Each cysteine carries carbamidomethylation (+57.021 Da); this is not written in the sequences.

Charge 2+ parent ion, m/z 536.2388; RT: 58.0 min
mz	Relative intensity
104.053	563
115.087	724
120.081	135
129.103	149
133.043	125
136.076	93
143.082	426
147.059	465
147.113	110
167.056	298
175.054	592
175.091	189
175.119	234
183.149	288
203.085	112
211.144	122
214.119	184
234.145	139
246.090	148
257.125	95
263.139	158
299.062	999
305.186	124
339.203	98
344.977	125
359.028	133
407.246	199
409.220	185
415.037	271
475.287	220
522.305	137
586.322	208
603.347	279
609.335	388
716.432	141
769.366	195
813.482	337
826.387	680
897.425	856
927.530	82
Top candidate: [Carbamyl]-MAGCSLSFR
Confidence: firm, 99%
Mods: carbamylation on the N-terminus
Calculated monoisotopic mass: 1070.4637 Da
Mass error: -0.6 ppm
Intensity explained: 43%
Backbone bonds with an ion: 7 of 8
Order not fixed by the main ion series: S7-F8
What each peak is: y_1 = 175.119 | y_3 = 409.220 | y_4 = 522.305 | y_5 = 609.335 | y_6 = 769.366 | y_7 = 826.387 | y_8 = 897.425 | b_1 = 175.054 | b_2 = 246.090 | a_1 = 147.059 | M immonium = 104.053 | F immonium = 120.081 | C(cam) immonium = 133.043

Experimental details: The specimen is from Homo sapiens. Sample details: material: liver tissue; method: LC-MS/MS, Q Exactive HF. Peptides were generated by digestion with trypsin. Fragmentation mode: HCD.